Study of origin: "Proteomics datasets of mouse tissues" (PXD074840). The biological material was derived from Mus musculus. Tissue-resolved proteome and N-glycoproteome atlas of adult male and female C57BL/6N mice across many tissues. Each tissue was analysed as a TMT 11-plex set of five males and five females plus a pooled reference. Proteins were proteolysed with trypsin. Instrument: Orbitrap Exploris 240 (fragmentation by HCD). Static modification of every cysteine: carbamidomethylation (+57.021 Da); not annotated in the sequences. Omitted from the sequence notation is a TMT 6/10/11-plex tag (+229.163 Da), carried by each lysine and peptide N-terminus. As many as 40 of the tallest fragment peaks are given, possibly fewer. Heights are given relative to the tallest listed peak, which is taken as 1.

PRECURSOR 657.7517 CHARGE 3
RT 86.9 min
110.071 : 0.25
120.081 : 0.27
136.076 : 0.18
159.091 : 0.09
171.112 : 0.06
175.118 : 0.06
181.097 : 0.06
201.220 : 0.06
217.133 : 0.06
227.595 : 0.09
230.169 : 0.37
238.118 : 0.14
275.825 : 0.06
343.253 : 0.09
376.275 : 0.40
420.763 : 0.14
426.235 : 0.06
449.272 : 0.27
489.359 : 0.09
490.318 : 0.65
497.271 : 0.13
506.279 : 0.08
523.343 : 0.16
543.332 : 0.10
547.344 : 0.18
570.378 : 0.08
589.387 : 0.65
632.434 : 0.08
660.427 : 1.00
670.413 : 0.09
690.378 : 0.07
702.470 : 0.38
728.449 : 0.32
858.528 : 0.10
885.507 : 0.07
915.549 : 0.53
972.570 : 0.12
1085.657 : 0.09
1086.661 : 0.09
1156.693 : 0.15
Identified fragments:
376.28: y(1)
589.39: y(3)
702.47: y(4)
343.25: b(1)
490.32: b(2)
547.34: b(3)
660.43: b(4)
858.53: b(6)
915.55: b(7)
1085.66: b(9)
1156.69: b(10)
632.43: a(4)
171.11: internal-GL
426.24: internal-PTGLG
497.27: internal-PTGLGA
120.08: Imm-F
230.17: tag ion
1086.66: b(9) isotope
Match: IFGLPTGLGALLVNK, probability 99%
Chemical formula: C88[13C]8H161N19[15N]2O22; Calculated mass: 1970.2334 Da; Organism: Mus musculus; Neutral mass: 1970.233 Da